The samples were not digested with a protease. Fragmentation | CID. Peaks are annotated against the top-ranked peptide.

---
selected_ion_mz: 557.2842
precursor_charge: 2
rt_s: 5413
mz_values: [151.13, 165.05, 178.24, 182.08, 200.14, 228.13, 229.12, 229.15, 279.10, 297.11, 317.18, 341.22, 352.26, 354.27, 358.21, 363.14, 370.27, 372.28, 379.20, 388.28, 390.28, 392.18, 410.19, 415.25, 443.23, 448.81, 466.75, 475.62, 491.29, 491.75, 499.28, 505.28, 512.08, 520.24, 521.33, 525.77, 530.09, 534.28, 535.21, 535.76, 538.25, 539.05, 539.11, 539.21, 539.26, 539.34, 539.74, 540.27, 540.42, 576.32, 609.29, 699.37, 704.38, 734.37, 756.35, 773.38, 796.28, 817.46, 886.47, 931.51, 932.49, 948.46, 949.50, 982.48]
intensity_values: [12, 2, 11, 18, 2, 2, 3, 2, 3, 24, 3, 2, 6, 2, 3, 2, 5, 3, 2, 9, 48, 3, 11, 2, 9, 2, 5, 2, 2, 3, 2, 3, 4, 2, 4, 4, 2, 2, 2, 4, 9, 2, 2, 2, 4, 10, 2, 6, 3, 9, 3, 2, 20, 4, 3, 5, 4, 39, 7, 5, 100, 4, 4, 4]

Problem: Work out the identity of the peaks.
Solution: {"b8": 932.49, "b7": 817.46, "y2": 297.11, "b6": 704.38, "y1": 182.08, "y3": 410.19, "b5": 576.32, "y4": 538.25, "y5": 609.29, "b4": 505.28, "y3-18": 392.18, "y6": 756.35, "y2-18": 279.10, "b3": 358.21, "LD internal": 229.12, "y4-18": 520.24}

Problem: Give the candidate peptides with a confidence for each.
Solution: FPLFAQLDY
Match probability: 99%

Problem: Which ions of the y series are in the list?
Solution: y1, y2, y3, y4, y5 and y6.

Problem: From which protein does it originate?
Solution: Lipopolysaccharide-responsive and beige-like anchor protein (LRBA, P50851), residues 477 to 485.

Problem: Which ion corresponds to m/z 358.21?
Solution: m/z 358.21 corresponds to b3, i.e. the first 3 residues (FPL), charge 1+.